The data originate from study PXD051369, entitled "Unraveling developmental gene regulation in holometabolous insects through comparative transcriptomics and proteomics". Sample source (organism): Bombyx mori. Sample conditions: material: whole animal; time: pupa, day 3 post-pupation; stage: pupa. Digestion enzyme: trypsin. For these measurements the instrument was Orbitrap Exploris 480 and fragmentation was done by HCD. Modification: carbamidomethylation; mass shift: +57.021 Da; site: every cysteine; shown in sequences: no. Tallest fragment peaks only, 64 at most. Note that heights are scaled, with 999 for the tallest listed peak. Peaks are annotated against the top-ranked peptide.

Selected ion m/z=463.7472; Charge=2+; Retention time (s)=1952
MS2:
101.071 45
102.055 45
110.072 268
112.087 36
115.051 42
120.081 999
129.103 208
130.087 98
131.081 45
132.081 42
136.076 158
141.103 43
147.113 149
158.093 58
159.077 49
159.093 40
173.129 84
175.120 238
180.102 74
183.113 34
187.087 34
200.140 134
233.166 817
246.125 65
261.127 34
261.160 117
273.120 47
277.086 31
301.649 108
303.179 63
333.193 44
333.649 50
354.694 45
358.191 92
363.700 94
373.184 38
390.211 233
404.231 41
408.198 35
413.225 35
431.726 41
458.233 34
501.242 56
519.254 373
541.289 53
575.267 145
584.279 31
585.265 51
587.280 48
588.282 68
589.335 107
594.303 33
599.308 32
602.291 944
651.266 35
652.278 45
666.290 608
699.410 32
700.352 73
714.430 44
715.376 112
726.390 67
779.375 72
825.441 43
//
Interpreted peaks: 147.113 y1 +K | 333.193 y2 +W | 404.231 y3 +A | 541.289 y4 +H | 825.441 y7 +GNL | 413.225 y7++ | 159.077 b2 +TG | 273.120 b3 +N | 594.303 b6 +LHA | 129.103 y1-H2O | 130.087 y1-NH3 | 131.081 a2 | 110.072 immonium H | 159.093 immonium W
Likeliest peptide: TGNLHAWK (confidence 0.90)
Elemental formula: C42H63N13O11
Precursor error: +3.1 ppm
Intensity explained: 14%
Cleavages seen: 7 of 7
Measured neutral mass: 925.480 Da
Residues whose order the peaks leave open: none
Further peaks fit a co-eluting peptide: FIM(ox)ESGAR/2 at m/z 463.73, with 175.120 y1 | 261.160 b2 | 303.179 y3 | 390.211 y4 | 408.198 b3 | 519.254 y5 | 666.290 y6 | 779.375 y7